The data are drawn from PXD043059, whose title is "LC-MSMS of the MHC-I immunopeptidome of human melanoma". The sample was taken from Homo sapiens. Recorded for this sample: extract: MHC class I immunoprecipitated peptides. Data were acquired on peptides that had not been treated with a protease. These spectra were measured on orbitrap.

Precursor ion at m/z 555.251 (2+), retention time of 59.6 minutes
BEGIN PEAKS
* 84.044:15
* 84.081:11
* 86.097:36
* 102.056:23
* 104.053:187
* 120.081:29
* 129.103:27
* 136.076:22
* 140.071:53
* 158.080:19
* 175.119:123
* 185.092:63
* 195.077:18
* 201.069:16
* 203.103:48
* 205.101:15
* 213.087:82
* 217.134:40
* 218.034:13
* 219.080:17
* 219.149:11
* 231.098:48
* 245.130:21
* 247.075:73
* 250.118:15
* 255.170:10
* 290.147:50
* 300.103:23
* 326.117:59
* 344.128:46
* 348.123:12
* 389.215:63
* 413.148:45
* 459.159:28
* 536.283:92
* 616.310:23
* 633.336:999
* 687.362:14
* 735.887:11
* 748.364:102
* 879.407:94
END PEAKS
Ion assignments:
84.044 imm. E-H2O
102.056 a1
104.053 imm. M
120.081 imm. F
175.119 y1
203.103 a2
213.087 b2-H2O
217.134 internal PF-CO
219.080 internal MD-CO
231.098 b2
245.130 internal PF
247.075 internal MD
290.147 y2
344.128 b3-H2O
348.123 internal TMD
389.215 y3
459.159 b4-H2O
536.283 y4
616.310 y5-NH3
633.336 y5
748.364 y6
879.407 y7
Candidates: {"ETMDPFVDR": "99%"}
PTMs: none | Theoretical neutral mass: 1108.4859 Da | Backbone bonds with an ion: 7 of 8 | Source protein: Nucleoporin NUP188 (NUP188, Q5SRE5) | Position in protein: 256-264 | Observed mass: 1108.487 Da | Residues whose order the peaks leave open: E1-T2